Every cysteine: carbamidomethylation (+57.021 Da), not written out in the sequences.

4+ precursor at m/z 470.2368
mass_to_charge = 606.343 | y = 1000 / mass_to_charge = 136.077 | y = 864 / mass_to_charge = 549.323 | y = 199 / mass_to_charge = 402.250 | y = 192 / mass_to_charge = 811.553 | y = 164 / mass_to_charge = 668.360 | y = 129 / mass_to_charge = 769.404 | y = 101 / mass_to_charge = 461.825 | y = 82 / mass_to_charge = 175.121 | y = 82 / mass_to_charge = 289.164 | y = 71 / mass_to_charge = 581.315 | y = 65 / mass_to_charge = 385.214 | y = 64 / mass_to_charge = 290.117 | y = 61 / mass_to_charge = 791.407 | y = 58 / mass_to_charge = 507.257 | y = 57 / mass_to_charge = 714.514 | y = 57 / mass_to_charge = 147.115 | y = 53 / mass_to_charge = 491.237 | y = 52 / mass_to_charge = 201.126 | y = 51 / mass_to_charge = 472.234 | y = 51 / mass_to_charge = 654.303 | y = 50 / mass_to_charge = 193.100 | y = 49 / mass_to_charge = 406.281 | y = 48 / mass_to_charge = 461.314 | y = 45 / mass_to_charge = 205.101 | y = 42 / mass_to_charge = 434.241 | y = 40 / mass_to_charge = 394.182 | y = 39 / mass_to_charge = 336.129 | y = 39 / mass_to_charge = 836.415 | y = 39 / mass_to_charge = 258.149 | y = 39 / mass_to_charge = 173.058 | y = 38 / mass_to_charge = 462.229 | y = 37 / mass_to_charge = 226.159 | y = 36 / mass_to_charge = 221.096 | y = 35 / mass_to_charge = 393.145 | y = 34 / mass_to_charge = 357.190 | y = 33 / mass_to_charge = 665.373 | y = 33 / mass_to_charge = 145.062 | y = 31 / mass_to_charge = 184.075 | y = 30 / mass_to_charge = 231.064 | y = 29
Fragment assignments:
* 175.12 = y1 +R
* 434.24 = y4 +TSA
* 581.32 = y5 +F
* 136.08 = immonium Y
Top hit: EELHYFVQNHFTSAR
Match confidence: unlikely, 25%

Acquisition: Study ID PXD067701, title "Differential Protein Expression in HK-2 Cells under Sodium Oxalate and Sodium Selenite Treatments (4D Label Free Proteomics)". Source species: Homo sapiens. Experimental condition: strain: HK-2; material: cells. The peptides result from digestion with trypsin. Fragmentation: HCD; instrument: Q Exactive.